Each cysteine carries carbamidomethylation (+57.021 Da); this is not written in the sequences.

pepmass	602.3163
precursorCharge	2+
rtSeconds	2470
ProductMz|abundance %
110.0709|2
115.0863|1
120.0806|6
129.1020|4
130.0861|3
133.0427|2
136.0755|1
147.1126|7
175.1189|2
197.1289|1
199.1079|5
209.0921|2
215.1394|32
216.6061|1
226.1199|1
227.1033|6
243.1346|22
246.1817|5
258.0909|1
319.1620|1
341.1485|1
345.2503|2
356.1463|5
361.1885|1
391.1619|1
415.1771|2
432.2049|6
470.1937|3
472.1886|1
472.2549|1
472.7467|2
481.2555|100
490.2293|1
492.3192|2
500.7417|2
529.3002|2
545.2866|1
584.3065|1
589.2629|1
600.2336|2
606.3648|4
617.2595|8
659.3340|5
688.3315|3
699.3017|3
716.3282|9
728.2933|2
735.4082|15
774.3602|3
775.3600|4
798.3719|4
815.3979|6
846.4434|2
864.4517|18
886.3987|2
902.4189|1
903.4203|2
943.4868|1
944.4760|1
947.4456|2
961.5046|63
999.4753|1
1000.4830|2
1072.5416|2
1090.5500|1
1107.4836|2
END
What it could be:
  IEPEENFVVK (99%)
Modifications: none; Calculated monoisotopic mass: 1202.6183 Da; Matched intensity: 82%; Bond coverage: 9 of 9; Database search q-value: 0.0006; Precursor neutral mass: 1202.618 Da; Stretches of unproven order: none
Peak labels:
  120.0806 imm. F
  129.1020 y(1)-H2O
  130.0861 y(1)-NH3
  147.1126 y(1)
  199.1079 int EP-CO
  209.0921 int EP-H2O
  215.1394 a(2)
  227.1033 int EP
  243.1346 b(2)
  246.1817 y(2)
  345.2503 y(3)
  356.1463 int EPE
  361.1885 int NFV
  391.1619 int ENF
  470.1937 int PEEN
  472.2549 y(8)-H2O²⁺
  472.7467 y(8)-NH3²⁺
  481.2555 y(8)²⁺
  490.2293 int ENFV
  492.3192 y(4)
  606.3648 y(5)
  617.2595 int PEENF
  716.3282 int PEENFV
  735.4082 y(6)
  846.4434 y(7)-H2O
  864.4517 y(7)
  943.4868 y(8)-H2O
  944.4760 y(8)-NH3
  961.5046 y(8)
  1072.5416 y(9)-H2O
  1090.5500 y(9)

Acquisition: Source species: Lepeophtheirus salmonis. The study characterises major vault protein paralogues in the salmon louse and their expression across tissues. A single gel band at about 100 kDa from cement of adult female lice was analysed by proteomics to identify the protein. Sample conditions: material: cement (egg string material); time: adult female; extract: SDS-PAGE gel band at 100 kDa. The sample was digested using trypsin. Acquisition: HCD on Orbitrap Eclipse.